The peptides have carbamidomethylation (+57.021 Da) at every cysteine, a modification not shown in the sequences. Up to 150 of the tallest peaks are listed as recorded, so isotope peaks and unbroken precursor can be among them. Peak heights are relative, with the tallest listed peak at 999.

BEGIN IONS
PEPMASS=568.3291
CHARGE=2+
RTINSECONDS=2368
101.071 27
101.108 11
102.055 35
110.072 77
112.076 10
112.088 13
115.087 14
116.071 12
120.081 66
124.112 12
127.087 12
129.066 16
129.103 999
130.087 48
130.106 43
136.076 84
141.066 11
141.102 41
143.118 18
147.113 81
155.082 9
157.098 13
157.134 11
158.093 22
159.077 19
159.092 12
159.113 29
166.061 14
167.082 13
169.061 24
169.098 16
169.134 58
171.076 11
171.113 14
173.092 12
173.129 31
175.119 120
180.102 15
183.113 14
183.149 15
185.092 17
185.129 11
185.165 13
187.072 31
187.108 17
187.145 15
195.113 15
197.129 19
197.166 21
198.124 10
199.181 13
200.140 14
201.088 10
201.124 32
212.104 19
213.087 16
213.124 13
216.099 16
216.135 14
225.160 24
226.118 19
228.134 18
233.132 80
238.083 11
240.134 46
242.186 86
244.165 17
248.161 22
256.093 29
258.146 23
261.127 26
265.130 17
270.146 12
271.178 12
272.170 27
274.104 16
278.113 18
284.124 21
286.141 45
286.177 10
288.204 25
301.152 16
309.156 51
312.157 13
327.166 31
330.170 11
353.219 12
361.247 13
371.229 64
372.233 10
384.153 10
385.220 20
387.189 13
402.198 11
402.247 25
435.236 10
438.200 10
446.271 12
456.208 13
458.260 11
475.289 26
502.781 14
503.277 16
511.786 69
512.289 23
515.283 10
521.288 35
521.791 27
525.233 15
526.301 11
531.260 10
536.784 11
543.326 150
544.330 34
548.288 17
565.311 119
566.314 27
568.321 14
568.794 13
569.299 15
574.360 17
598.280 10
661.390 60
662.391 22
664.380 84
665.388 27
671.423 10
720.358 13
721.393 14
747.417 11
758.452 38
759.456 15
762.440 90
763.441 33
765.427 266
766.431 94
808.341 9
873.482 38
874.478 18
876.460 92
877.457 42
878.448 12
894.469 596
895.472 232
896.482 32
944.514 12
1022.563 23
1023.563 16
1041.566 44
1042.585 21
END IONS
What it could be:
* LKETVYNLR, probability 0.99
Modified residues: none | Formula: C51H86N14O15 | Error: +3.5 ppm | Protein match: Golgi integral membrane protein 4 (GOLIM4, O00461) | Organism: Homo sapiens
What each peak is: 101.108 (immonium K); 102.055 (immonium E); 112.088 (immonium R-NH3); 136.076 (immonium Y); 158.093 (y1-NH3); 175.119 (y1); 225.160 (b2-NH3); 242.186 (b2); 271.178 (y2-NH3); 286.177 (b5++); 288.204 (y2); 353.219 (b3-H2O); 371.229 (b3); 372.233 (b3 iso1); 385.220 (y3-NH3); 402.247 (y3); 458.260 (int(KETV)); 502.781 (y8-H2O++); 503.277 (y8-NH3++); 511.786 (y8++); 512.289 (y8++ iso1); 548.288 (y4-NH3); 565.311 (y4); 566.314 (y4 iso1); 664.380 (y5); 665.388 (y5 iso1); 747.417 (y6-H2O); 765.427 (y6); 766.431 (y6 iso1); 876.460 (y7-H2O); 877.457 (y7-H2O iso1); 894.469 (y7); 895.472 (y7 iso1); 896.482 (y7 iso2); 944.514 (b8-NH3); 1022.563 (y8); 1023.563 (y8 iso1)

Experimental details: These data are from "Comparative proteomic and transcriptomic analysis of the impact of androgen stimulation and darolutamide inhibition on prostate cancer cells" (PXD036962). Sample from Homo sapiens. The protein sample was treated with trypsin for digestion. The spectra come from Q Exactive Plus, and fragmentation was by HCD.